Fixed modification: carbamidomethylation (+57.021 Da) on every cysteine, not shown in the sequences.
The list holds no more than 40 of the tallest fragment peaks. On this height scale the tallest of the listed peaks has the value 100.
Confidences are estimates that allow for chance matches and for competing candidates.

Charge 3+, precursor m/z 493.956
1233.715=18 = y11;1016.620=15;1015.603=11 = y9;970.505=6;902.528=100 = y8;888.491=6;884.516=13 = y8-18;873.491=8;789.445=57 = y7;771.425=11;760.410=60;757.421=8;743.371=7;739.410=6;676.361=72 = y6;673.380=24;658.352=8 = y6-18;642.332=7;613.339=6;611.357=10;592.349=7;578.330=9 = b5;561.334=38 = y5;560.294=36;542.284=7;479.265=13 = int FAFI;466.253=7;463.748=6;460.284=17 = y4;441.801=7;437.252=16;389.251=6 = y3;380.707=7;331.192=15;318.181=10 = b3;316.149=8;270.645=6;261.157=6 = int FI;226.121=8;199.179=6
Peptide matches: {"VFAFILLDTANKK": "firm"}
Formula: C71H114N16O18; Theoretical neutral mass: 1478.8497 Da; Intensity explained: 55%; Bonds covered: 9 of 12; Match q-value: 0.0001; From protein: Asparagine synthetase [glutamine-hydrolyzing] (Asns, Q61024); Location: 120-132; Termini: one end was not made by the enzyme; Residues the ladder does not order: V1-F2, N11-K13

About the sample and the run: The analysed material came from Mus musculus. Sample conditions: treatment: proximity-dependent biotinylation of Lima1 interactors; extract: anti-biotin antibody enrichment of biotinylated peptides. Protease: trypsin. The instrument in this experiment was timsTOF Pro. The software merged each recognised isotope cluster into one peak at charge 1.